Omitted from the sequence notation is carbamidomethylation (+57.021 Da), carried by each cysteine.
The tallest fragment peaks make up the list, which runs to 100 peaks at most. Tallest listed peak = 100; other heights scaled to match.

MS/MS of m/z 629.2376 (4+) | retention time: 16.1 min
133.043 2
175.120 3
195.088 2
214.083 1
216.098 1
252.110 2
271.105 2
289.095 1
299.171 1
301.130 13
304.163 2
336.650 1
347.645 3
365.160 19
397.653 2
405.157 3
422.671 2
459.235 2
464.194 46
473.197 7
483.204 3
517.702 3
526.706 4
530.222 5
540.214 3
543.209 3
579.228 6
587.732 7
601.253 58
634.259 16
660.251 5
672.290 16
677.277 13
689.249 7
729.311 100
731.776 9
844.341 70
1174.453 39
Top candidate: (carb)-STGHGGHCTNCQDNTDGAHCER
Confidence in the match: probable
Elemental formula: C92H140N38O40S3; Monoisotopic mass: 2512.9251 Da; Error: -1.5 ppm; Explained intensity: 89%; Cleavages seen: 13 of 21; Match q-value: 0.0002; Order taken from the database: S1-G6, C8-N10, C11-Q12
Marked peaks: C(cam) immonium = 133.04 | y1 = 175.12 | internal-GH = 195.09 | b2-H2O = 214.08 | internal-TN = 216.10 | internal-GHG = 252.11 | b3-H2O = 271.11 | y4++ = 301.13 | y2 = 304.16 | y5++ = 336.65 | y6++ = 365.16 | y7++ = 422.67 | y3 = 464.19 | y8++ = 473.20 | b10-H2O++ = 517.70 | b10++ = 526.71 | y9++ = 530.22 | b6 = 540.21 | y10++ = 587.73 | y4 = 601.25 | y5 = 672.29 | b7 = 677.28 | y6 = 729.31 | y12++ = 731.78 | y7 = 844.34 | y10 = 1174.45

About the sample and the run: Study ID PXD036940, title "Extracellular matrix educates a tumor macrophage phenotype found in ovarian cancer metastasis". Origin (species): Homo sapiens. Experimental condition: clinical group: ovarian cancer metastasis; extract: ECM enrichment, urea solubilization, trypsin digest. Peptides were produced with trypsin as the protease. The instrument was Q Exactive.